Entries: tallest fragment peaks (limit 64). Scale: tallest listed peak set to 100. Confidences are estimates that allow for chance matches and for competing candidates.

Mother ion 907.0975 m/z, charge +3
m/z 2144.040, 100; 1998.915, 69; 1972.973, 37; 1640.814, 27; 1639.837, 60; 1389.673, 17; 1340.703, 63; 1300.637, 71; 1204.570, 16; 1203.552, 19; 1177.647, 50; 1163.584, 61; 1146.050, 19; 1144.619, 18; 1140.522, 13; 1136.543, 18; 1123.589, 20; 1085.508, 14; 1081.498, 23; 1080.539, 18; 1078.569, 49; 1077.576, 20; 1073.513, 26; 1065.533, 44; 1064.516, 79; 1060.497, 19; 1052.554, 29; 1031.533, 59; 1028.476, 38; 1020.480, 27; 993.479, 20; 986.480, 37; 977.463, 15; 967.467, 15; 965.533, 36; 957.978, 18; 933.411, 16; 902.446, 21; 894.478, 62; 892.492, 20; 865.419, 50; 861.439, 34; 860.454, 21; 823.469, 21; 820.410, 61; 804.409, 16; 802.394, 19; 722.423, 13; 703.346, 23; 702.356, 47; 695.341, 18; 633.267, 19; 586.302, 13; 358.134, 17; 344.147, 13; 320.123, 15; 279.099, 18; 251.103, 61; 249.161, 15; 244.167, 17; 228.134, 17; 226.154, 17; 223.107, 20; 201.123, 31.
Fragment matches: 702.356: y6; 865.419: y7 +Y; 993.479: y8 +Q; 1064.516: y9 +A; 1163.584: y10 +V; 1300.637: y11 +H; 1639.837: y14 +PEI; 820.410: y14++; 957.978: y17++ +GAF; 986.480: y18++ +G; 2144.040: y20 +GD; 1146.050: y21++ +F; 1203.552: y22++ +D; 933.411: b10; 320.123: internal-DFG
Ranking:
#1 ALEDFGDGGAFPEIHVAQYPLEMGR (confidence 99%)
Monoisotopic mass: 2718.2748 Da | Precursor error: -1.5 ppm | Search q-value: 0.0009 | Source protein: SNW domain-containing protein 1 (snw1, Q6DRP3) | Residues: 54-78 | Taxon: Danio rerio | Order not shown by the fragments: A1-E3, G6-D7, G9-A10, P12-I14, P20-R25

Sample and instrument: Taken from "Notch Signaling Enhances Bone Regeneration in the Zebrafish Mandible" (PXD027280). The sample comes from Danio rerio. Conditions of this sample: material: regenerating mandible tissue. The digest was prepared with trypsin. Instrument used: Q Exactive HF. Multiply charged fragments may be listed at their singly charged m/z, since the data were charge-deconvoluted.